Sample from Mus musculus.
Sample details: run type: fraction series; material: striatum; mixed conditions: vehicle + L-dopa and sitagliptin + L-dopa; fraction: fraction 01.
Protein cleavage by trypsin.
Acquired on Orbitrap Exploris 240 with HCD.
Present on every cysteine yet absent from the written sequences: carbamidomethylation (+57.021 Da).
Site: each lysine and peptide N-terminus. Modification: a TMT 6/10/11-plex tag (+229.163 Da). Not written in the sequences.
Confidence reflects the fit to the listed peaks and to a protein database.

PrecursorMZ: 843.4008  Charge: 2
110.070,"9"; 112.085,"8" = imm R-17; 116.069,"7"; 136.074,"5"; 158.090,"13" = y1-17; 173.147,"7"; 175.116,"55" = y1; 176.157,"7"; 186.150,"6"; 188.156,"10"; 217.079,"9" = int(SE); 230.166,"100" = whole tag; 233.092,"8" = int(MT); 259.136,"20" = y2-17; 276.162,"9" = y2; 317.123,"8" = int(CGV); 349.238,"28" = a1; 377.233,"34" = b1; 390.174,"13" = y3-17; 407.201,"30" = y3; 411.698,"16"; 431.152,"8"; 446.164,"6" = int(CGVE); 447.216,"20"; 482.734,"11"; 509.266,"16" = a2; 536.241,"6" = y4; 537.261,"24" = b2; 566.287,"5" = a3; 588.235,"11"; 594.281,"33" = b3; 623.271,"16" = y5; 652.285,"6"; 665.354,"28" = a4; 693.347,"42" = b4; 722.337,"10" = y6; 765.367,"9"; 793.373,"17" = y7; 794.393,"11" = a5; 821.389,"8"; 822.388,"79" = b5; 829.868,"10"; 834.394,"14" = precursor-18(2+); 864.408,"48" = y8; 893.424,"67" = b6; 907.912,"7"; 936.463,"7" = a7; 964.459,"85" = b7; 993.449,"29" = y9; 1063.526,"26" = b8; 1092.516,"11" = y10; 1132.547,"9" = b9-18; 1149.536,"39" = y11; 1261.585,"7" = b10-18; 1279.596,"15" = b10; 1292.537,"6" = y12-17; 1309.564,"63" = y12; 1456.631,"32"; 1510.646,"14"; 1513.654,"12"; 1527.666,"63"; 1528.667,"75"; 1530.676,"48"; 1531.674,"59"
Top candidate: FCGVEAAVSEMTR (prob. 99%)
Calculated monoisotopic mass: 1684.8116 Da
Precursor mass error: -14.5 ppm
Intensity explained: 70%
Bond coverage: 12 of 12
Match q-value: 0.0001
From protein: Phosphoserine phosphatase (Psph, Q99LS3)
Location: 37-49
Protein's organism: Mus musculus
Precursor neutral mass: 1684.787 Da
Stretches of unproven order: none